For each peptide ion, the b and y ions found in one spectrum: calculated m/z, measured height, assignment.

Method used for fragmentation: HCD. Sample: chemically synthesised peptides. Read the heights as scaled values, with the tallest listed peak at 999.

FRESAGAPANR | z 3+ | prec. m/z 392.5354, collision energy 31
175.119[206] (y1),229.130[979] (y4++),289.162[92] (y2),296.148[27] (b5++),304.177[44] (b2),360.199[460] (y3),433.219[31] (b3),457.252[999] (y4),520.251[69] (b4),585.310[68] (y6),
591.289[69] (b5),648.310[636] (b6),719.347[220] (b7)

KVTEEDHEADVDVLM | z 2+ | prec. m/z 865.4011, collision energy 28
150.058[46] (y1),228.171[14] (b2),263.142[119] (y2),484.720[16] (b8++),520.238[32] (b9++),577.752[156] (b10++),627.286[68] (b11++),684.799[999] (b12++),702.330[34] (b6),734.334[366] (b13++),
790.876[123] (b14++),839.389[33] (b7),968.432[32] (b8),1039.469[16] (b9),1154.496[23] (b10),1253.564[25] (b11),1368.591[37] (b12),1467.660[41] (b13)

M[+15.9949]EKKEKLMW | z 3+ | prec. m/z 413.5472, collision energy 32
205.097[999] (y1),277.085[101] (b2),336.138[125] (y2),395.710[113] (b6++),452.252[213] (b7++),481.778[87] (y7++),517.772[278] (b8++),577.317[75] (y4),662.318[40] (b5),706.359[57] (y5),
790.413[54] (b6),834.454[66] (y6)

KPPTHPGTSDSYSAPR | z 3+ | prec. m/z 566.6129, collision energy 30
175.119[125] (y1),226.155[87] (b2),272.172[72] (y2),281.161[41] (b5++),297.156[48] (y5++),343.209[44] (y3),358.198[36] (b7++),430.241[236] (y4),509.751[59] (b10++),553.267[69] (b11++),
569.262[501] (y11++),593.304[144] (y5),680.336[183] (y6),713.833[55] (b14++),736.842[561] (y14++),785.368[999] (y15++),795.363[98] (y7),882.395[81] (y8),983.443[77] (y9),1040.464[63] (y10),
1137.517[158] (y11)

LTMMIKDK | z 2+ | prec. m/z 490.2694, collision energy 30
147.113[167] (y1),215.139[408] (b2),262.140[143] (y2),317.683[12] (y5++),346.180[41] (b3),383.204[195] (y6++),390.235[252] (y3),433.727[226] (y7++),477.220[52] (b4),503.319[261] (y4),
634.359[537] (y5),765.400[999] (y6),833.426[15] (b7),866.447[536] (y7)

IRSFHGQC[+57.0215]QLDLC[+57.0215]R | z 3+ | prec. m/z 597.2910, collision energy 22
175.119[200] (y1),321.180[168] (b5++),335.150[108] (y2),413.720[999] (b7++),448.234[647] (y3),482.721[393] (y7++),493.735[882] (b8++),557.764[751] (b9++),563.261[770] (y4),575.261[529] (y9++),
614.306[678] (b10++),641.352[641] (b5),643.790[191] (y10++),671.820[551] (b11++),676.345[529] (y5),804.403[171] (y6),964.434[654] (y7),1149.514[204] (y9)

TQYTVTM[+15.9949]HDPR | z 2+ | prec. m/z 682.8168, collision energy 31
175.119[62] (y1),230.114[300] (b2),272.172[999] (y2),393.177[55] (b3),568.264[55] (y9++),772.341[71] (y6),972.457[125] (y8),1093.462[179] (b9),1135.520[116] (y9)